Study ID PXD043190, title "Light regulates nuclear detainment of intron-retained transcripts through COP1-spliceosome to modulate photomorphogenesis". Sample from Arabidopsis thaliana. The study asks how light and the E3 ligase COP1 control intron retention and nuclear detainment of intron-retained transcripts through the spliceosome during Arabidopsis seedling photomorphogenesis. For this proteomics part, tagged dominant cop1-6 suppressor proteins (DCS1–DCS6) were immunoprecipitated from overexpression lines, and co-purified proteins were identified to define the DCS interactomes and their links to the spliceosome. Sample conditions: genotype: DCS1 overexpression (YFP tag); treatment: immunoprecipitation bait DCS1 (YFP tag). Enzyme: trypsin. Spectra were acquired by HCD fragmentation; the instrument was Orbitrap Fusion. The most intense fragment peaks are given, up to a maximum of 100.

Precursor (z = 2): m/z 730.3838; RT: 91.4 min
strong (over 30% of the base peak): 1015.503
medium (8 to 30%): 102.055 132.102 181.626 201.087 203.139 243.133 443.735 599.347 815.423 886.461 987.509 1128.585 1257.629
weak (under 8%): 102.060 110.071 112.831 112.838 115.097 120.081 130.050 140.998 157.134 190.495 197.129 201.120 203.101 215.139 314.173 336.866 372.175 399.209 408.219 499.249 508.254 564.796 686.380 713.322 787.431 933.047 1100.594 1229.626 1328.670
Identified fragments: imm(E) at 102.055, y1 at 132.102, internal EA at 201.087, y2 at 203.139, internal LE-28 at 215.139, internal LE at 243.133, y3-18 at 314.173, internal ELE at 372.175, b7-18(2+) at 399.209, b7(2+) at 408.219, b8(2+) at 443.735, b9-18(2+) at 499.249, b9(2+) at 508.254, b10(2+) at 564.796, b5 at 599.347, b6 at 686.380, a7 at 787.431, b7 at 815.423, b8 at 886.461, a9 at 987.509, b9 at 1015.503, a10 at 1100.594, b10 at 1128.585, a11 at 1229.626, b11 at 1257.629, b12 at 1328.670
Proposed sequence: RLESLSEAELEAL - almost certain, 99%
Mods: none
Monoisotopic mass: 1458.7566 Da
Error: -2.4 ppm
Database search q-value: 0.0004
Neutral mass: 1458.753 Da
Termini: one end was not made by the enzyme